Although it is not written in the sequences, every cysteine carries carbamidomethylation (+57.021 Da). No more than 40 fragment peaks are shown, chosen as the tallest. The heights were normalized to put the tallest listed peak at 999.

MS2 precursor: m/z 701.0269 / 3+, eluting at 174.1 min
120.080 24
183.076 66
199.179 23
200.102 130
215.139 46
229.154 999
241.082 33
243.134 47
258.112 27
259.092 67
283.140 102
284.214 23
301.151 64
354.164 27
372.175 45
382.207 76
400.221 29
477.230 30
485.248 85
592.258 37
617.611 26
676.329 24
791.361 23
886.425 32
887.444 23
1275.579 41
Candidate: AQTVFEDLNQELLEELPI (0.90)
Mods: none
Chemical formula: C94H149N21O33
Precursor error: -1.8 ppm
Explained intensity: 89%
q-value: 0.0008
Organism: Homo sapiens
Neutral mass: 2100.059 Da
Cleavage: one end was not made by the enzyme
Order taken from the database: A1-Q2, F5-E6, L8-E11, L12-L16, P17-I18
Matched peaks: imm. F 120.080; b2-NH3 183.076; b2 200.102; internal EL-CO 215.139; y2 229.154; internal EE-H2O 241.082; internal EL 243.134; internal EE 259.092; b3-H2O 283.140; b3 301.151; internal LEE-H2O 354.164; internal LEE 372.175; b4-H2O 382.207; b4 400.221; internal TVFE 477.230; b6 676.329; b7 791.361; b8-H2O 886.425; b11 1275.579

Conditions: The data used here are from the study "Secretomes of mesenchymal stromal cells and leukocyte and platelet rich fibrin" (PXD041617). Derived from Homo sapiens. Conditioned media (48 h supplement-free culture or L-PRF), 3 kDa ultrafiltration, BCA assay, 10 µg protein trypsin digested; 0.5 µg peptides on Ultimate 3000 nano-LC with Orbitrap Exploris 480, label-free quantitation. Recorded for this sample: material: L-PRF conditioned medium; extract: conditioned medium, 3 kDa ultrafiltration. Proteins were cut into peptides with trypsin. MS/MS fragmentation: HCD.